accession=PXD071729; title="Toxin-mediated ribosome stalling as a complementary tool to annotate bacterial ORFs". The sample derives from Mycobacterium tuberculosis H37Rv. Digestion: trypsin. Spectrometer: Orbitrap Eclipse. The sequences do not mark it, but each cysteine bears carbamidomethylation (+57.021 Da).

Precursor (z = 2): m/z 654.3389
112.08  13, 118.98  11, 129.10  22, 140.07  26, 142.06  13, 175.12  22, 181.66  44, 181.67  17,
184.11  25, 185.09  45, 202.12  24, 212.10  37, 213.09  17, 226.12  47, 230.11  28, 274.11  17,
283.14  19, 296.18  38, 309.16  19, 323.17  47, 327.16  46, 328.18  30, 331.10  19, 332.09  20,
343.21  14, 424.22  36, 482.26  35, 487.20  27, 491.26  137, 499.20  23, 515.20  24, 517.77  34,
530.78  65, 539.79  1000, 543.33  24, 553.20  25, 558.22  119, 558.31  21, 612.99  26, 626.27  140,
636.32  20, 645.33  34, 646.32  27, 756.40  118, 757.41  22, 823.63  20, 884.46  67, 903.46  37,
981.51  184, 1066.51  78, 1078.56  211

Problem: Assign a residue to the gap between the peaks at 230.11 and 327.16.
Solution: Spacing 97.05 -> proline (P), residue mass 97.05.

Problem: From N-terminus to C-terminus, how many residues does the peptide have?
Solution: 13 residues in total.

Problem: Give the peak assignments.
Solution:
y1+: 175.12
y3+: 343.21
y6+: 558.31
y7++: 328.18
y8+: 756.40
y9+: 884.46
y10+: 981.51
y10++: 491.26
y11+: 1078.56
y11++: 539.79
b2+: 230.11
b3+: 327.16
b4+: 424.22
y10-H2O++: 482.26
y11-H2O++: 530.78
b2-H2O+: 212.10
b2-NH3+: 213.09
b3-H2O+: 309.16
a2+: 202.12
prec-H2O++: 645.33
internal-PQ: 226.12
internal-PPQ: 323.17

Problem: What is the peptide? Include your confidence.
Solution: QTPPQTPGGTAPR, probability 0.99

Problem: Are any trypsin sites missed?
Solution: The peptide contains none.

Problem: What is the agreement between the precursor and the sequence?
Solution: The m/z should be 654.3388 in theory, so the error is +0.2 ppm.

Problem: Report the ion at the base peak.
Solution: Assignment for m/z 539.79: y11++, i.e. the last 11 residues (PPQTPGGTAPR), charge 2+.

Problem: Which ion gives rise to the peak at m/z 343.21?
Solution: m/z 343.21, ion y3+, the last 3 residues (APR), charge 1+.